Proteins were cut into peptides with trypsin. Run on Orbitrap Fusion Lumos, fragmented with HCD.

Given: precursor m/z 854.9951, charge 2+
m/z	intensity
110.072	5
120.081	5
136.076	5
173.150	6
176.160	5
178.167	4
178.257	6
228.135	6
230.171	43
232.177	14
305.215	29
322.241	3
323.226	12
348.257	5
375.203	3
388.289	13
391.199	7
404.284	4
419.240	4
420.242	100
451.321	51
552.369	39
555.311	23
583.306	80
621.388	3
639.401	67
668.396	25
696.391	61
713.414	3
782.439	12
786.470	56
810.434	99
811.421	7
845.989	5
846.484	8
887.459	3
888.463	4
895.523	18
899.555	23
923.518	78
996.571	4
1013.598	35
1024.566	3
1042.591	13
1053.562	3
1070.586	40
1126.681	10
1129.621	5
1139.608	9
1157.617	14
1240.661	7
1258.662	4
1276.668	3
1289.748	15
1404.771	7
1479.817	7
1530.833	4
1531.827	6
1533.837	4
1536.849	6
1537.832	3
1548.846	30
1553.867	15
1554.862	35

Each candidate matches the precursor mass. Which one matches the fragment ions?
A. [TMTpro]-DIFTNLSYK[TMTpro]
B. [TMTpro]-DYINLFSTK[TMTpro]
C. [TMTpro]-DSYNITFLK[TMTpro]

Answer: B ([TMTpro]-DYINLFSTK[TMTpro]). For the b and y ions, the match counts are 4 for A, 16 for B and 4 for C.

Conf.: almost certain, 99%
Ion assignments:
m/z 420.242: b1
m/z 810.434: b4
m/z 583.306: b2
m/z 923.518: b5
m/z 639.401: y3
m/z 696.391: b3
m/z 786.470: y4
m/z 451.321: y1
m/z 1070.586: b6
m/z 552.369: y2
m/z 1013.598: y6
m/z 305.215: tag ion
m/z 668.396: a3
m/z 555.311: a2
m/z 899.555: y5
m/z 895.523: a5
m/z 1289.748: y8
m/z 1157.617: b7
m/z 1042.591: a6
m/z 782.439: a4
m/z 1126.681: y7
m/z 1139.608: b7-H2O
m/z 846.484: prec-NH3++
m/z 1240.661: b8-H2O
m/z 391.199: internal YIN
m/z 228.135: internal IN
m/z 120.081: F immonium
m/z 1129.621: a7
m/z 845.989: prec-H2O++
m/z 136.076: Y immonium
m/z 996.571: y6-NH3
m/z 1258.662: b8
m/z 621.388: y3-H2O
m/z 1053.562: b6-NH3
m/z 375.203: internal NLF